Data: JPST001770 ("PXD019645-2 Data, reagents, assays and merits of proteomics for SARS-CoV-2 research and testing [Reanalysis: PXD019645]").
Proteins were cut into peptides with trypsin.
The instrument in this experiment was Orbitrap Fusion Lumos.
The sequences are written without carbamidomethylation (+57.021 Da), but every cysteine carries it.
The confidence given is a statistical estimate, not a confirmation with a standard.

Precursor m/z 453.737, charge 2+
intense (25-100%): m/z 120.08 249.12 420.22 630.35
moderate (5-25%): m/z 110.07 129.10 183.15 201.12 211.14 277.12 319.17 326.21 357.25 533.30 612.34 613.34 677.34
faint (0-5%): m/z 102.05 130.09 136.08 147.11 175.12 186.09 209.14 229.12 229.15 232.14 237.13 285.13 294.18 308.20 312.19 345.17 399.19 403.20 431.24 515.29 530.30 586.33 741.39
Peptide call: FEPLTSGR
How sure: 99%
Calculated monoisotopic mass: 905.4607 Da
Matched intensity: 76%
Precursor neutral mass: 905.459 Da
Residues whose order the peaks leave open: F1-E2
Fragment matches: 630.35 y6 | 420.22 y4 | 120.08 F immonium | 249.12 a2 | 533.30 y5 | 183.15 internal PL-CO | 612.34 y6-H2O | 211.14 internal PL | 277.12 b2 | 319.17 y3 | 312.19 internal PLT | 294.18 internal PLT-H2O | 175.12 y1 | 102.05 E immonium | 741.39 y7-H2O | 232.14 y2 | 403.20 y4-NH3 | 515.29 y5-H2O